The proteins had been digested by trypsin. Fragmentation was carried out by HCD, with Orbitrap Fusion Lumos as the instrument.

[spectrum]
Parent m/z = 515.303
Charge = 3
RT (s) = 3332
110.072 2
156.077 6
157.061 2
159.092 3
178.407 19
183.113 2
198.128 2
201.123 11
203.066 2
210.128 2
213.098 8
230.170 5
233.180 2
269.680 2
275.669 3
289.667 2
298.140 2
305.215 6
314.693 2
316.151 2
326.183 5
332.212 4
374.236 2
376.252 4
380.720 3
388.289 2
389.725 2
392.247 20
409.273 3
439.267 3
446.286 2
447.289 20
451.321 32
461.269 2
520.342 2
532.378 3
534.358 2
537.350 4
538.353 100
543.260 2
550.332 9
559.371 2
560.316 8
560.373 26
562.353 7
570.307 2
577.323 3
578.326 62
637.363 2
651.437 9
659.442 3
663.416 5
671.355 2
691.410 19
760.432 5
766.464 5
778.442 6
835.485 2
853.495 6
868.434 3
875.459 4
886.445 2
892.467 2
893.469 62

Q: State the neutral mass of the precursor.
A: Mass (neutral) 1542.887 Da, computed as (m/z − 1.00728) × 3.

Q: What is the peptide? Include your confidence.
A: [+304.2071]-SWLSDISK[+304.2071]
Confidence: 99%

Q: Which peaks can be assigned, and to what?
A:
ion	m/z
imm. W	159.092
int(LS-H2O)	183.113
int(LS)	201.123
int(SD)	203.066
y_2++	269.680
int(LSD-H2O)	298.140
cleaved tag	305.215
int(LSD)	316.151
b_1	392.247
y_1	451.321
y_2-H2O	520.342
y_2	538.353
a_2	550.332
b_2-H2O	560.316
b_2	578.326
y_3	651.437
a_3	663.416
b_3	691.410
b_4-H2O	760.432
y_4	766.464
b_4	778.442
y_5-H2O	835.485
y_5	853.495
b_5-H2O	875.459
b_5	893.469

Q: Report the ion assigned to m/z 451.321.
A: m/z 451.321, ion y_1, the last residue (K), charge 1+.